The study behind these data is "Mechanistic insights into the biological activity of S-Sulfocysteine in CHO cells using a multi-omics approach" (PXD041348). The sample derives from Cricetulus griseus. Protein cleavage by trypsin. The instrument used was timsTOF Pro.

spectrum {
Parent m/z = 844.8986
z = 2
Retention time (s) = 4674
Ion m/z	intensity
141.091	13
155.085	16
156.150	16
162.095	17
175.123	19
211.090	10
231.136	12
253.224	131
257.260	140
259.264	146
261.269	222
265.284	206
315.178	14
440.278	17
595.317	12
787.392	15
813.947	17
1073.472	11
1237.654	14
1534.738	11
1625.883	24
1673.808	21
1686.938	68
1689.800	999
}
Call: (+304.21)-MYMGEC(+57.02)QGPGVR
Confidence: possible
Precursor neutral mass: 1687.783 Da
Ion assignments:
* 787.39 = b4